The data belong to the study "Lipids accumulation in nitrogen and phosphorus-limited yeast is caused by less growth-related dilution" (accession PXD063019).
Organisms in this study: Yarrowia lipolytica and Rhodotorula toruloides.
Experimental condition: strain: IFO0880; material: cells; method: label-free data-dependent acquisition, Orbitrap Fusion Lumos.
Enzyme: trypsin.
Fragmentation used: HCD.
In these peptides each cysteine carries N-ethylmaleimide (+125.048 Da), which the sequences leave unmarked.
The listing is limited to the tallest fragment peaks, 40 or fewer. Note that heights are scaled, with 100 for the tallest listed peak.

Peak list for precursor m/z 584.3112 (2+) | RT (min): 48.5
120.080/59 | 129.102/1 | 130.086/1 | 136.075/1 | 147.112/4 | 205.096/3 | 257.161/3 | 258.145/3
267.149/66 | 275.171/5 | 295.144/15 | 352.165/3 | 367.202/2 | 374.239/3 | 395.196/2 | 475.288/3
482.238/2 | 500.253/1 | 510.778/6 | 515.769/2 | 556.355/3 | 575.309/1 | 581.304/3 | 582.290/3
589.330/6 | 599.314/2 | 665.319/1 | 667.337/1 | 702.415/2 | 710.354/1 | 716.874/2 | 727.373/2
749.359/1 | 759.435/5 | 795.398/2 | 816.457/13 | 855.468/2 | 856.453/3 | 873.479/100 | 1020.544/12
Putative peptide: FFGGGLNTVQK
Chance of being right: 99%
Next best: none close
Modified residues: none
Formula: C54H82N14O15
Calculated monoisotopic mass: 1166.6084 Da
Share of listed intensity explained: 91%
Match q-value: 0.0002
Precursor neutral mass: 1166.608 Da
Order taken from the database: none
Peak labels: y(1)+ at 147.112, y(2)+ at 275.171, y(3)+ at 374.239, y(4)+ at 475.288, y(5)+ at 589.330, y(6)+ at 702.415, y(7)+ at 759.435, y(8)+ at 816.457, y(9)+ at 873.479, y(10)+ at 1020.544, y(10)++ at 510.778, b(2)+ at 295.144, b(3)+ at 352.165, y(1)-H2O+ at 129.102, y(1)-NH3+ at 130.086, y(2)-H2O+ at 257.161, y(2)-NH3+ at 258.145, y(9)-H2O+ at 855.468, y(9)-NH3+ at 856.453, a(2)+ at 267.149, precursor-H2O++ at 575.309, internal-FG at 205.096, F immonium at 120.080